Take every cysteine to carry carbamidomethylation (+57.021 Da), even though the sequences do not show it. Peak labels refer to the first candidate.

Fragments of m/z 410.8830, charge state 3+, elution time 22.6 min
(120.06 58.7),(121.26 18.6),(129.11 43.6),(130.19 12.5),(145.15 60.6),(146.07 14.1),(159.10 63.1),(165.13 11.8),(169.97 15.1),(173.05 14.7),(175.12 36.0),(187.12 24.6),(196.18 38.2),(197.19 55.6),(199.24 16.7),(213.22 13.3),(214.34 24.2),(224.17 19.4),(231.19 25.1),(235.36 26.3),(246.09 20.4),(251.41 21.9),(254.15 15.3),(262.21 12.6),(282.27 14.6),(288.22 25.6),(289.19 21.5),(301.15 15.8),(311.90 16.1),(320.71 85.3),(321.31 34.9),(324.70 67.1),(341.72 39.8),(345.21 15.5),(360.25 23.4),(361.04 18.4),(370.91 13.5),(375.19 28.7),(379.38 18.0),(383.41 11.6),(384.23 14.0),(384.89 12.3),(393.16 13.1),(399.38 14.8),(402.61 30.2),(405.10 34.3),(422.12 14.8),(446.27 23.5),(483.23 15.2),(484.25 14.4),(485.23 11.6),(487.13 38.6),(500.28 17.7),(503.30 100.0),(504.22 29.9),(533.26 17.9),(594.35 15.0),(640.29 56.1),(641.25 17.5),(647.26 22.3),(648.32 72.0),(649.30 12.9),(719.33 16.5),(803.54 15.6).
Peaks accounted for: y1 = 175.12, y2 = 262.21, y3 = 375.19, y4 = 446.27, y5 = 503.30, y6 = 640.29, y6++ = 320.71, y7++ = 402.61, b2-H2O = 224.17, b6-H2O++ = 384.23, b6++ or y7-H2O++ = 393.16, parent-H2O+++ = 405.10, imm. W = 159.10, y5 M+1 = 504.22, y6 M+1 = 641.25
Likeliest peptide: QIWYHGAISR
Estimated confidence: secure
Chemical formula: C57H83N17O14
Theoretical neutral mass: 1229.6305 Da
Mass error: -2.7 ppm
Backbone bonds with an ion: 7 of 9
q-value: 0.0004
From protein: SH2 domain-containing adapter protein B (SHB, Q15464)
Location: 408-417

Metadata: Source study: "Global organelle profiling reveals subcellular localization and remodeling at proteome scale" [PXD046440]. Organisms in this study: Homo sapiens and Human coronavirus OC43. Protease used: trypsin. Instrument: Orbitrap Fusion Lumos; fragmentation: HCD. Fragment masses are of low resolution, good to about 0.5 m/z.